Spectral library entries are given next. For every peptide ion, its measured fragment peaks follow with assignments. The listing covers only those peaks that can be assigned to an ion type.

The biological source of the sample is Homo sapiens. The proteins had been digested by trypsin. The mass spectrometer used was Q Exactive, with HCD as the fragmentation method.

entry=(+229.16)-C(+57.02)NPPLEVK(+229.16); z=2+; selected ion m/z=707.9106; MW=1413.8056
m/z (Th), Relative, Annotation
230.170, 1.000, tag ion
362.205, 0.204, a1
376.276, 0.435, y1
390.201, 0.426, b1
437.238, 0.104, internal-PPLE
456.290, 0.123, y6^2+
475.344, 0.264, y2
476.249, 0.206, a2
504.244, 0.532, b2
601.297, 0.139, b3
604.386, 0.165, y3
699.398, 0.094, prec-NH3^2+
717.470, 0.035, y4
814.524, 0.262, y5
893.561, 0.032, y6-H2O
911.576, 0.629, y6
940.477, 0.117, b6
1025.620, 0.034, y7
1039.550, 0.105, b7
Reliability: almost certain, 99%

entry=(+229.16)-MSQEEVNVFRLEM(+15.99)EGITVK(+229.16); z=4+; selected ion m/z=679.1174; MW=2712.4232
m/z (Th), Relative, Annotation
120.081, 0.135, imm. F
173.129, 0.158, internal-TV-CO
201.123, 0.051, internal-TV
230.170, 0.589, tag ion
333.216, 0.051, a1
361.211, 0.112, b1
376.276, 1.000, y1
448.243, 0.126, b2
475.344, 0.471, y2
576.302, 0.201, b3
576.392, 0.659, y3
677.350, 0.089, a4
689.474, 0.077, y4
705.345, 0.360, b4
725.370, 0.051, b10^2+
806.391, 0.083, a5
834.387, 0.378, b5
846.435, 0.073, b12^2+
846.936, 0.088, b12^2+ M+1
933.454, 0.070, b6
1047.495, 0.075, b7
Reliability: highly likely, 90%